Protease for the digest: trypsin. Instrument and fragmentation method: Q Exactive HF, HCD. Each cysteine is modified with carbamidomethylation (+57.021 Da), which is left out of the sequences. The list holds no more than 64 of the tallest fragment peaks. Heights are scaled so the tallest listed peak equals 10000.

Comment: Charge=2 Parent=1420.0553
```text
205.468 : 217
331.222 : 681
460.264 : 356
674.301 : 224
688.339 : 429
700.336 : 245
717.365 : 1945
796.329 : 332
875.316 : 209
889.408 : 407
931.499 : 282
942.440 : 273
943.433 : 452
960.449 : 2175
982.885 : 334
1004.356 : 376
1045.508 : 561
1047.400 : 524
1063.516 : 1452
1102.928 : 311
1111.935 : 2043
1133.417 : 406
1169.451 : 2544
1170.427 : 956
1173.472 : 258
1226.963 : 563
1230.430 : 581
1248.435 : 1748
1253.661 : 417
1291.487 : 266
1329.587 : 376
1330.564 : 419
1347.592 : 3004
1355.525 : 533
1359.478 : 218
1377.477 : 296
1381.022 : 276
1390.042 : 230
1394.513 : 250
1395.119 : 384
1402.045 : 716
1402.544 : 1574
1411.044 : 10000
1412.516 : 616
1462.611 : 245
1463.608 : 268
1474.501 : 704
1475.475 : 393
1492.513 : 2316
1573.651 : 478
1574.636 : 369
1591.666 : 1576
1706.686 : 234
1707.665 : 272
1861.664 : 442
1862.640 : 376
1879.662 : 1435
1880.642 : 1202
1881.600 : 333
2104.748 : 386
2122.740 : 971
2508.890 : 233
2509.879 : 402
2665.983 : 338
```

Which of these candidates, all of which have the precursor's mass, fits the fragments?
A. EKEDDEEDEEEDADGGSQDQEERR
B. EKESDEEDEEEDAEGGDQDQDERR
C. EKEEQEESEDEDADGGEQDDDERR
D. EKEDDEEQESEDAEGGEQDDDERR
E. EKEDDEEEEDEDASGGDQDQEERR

E; EKEDDEEEEDEDASGGDQDQEERR. b and y ions with a match: 24 for A, 6 for B, 6 for C, 12 for D and 26 for E.

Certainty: 0.99
Fragment matches:
  331.222 y2
  460.264 y3
  674.301 y12^2
  700.336 y5-NH3
  717.365 y5
  796.329 y14^2
  875.316 b7
  942.440 y7-H2O
  943.433 y7-NH3
  960.449 y7
  982.885 y17^2
  1004.356 b8
  1047.400 y18^2
  1102.928 y19-H2O^2
  1111.935 y19^2
  1133.417 b9
  1169.451 y20^2
  1226.963 y21^2
  1230.430 b10-H2O
  1248.435 b10
  1291.487 y22^2
  1329.587 y12-H2O
  1330.564 y12-NH3
  1347.592 y12
  1355.525 y23^2
  1359.478 b11-H2O
  1377.477 b11
  1411.044 p-H2O^2
  1462.611 y13
  1463.608 y13 13C
  1474.501 b12-H2O
  1475.475 b12-NH3
  1492.513 b12
  1573.651 y14-H2O
  1574.636 y14-NH3
  1591.666 y14
  1706.686 y15
  1861.664 b17-H2O
  1862.640 b17-NH3
  1879.662 b17
  2104.748 b19-H2O
  2122.740 b19
  2508.890 b22
  2509.879 b22 13C